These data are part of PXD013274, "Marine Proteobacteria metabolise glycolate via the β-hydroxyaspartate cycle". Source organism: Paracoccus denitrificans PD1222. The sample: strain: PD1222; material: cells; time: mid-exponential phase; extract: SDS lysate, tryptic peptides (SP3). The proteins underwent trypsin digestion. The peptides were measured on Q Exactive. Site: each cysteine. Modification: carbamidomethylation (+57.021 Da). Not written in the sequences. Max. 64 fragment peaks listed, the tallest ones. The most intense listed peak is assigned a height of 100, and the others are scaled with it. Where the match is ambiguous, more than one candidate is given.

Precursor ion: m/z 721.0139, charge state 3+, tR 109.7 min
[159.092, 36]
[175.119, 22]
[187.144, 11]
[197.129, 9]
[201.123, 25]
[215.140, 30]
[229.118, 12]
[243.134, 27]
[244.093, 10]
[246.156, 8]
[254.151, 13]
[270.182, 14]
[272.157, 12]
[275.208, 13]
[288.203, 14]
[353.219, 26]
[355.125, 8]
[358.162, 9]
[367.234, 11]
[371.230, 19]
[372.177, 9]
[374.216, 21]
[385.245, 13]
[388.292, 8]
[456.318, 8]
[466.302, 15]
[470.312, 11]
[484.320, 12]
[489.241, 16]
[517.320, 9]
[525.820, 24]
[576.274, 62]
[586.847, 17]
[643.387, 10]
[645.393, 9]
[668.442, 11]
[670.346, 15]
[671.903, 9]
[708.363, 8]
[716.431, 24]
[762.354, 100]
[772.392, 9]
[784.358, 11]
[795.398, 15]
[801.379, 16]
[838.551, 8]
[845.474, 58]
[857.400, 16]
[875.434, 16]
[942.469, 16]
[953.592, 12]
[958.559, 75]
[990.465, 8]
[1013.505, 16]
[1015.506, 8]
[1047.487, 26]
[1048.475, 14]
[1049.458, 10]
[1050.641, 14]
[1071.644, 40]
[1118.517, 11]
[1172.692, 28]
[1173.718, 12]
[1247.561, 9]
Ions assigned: 175.119 y1 +R, 246.156 y2 +A, 374.216 y3 +Q, 489.241 y4 +D, 576.274 y5 +S, 762.354 y6 +W, 875.434 y7 +I, 990.465 y8 +D, 1047.487 y9 +G, 1118.517 y10 +A, 1247.561 y11 +E, 243.134 b2 +LE, 372.177 b3 +E, 670.346 b6 +LNA, 801.379 b7 +M, 784.358 b7-NH3, 215.140 a2, 244.093 int(AGD), 159.092 W immonium
First choice: LEELNAMIEAGDIWSDQAR, 99%
Chemical formula: C92H145N25O33S; Theoretical neutral mass: 2160.0157 Da; Matched intensity: 38%; Bond coverage: 15 of 18; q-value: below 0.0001; From protein: Peptide chain release factor 2 (prfB, A1B318); Protein positions: 59-77; Taxon: Paracoccus denitrificans; Measured neutral mass: 2160.020 Da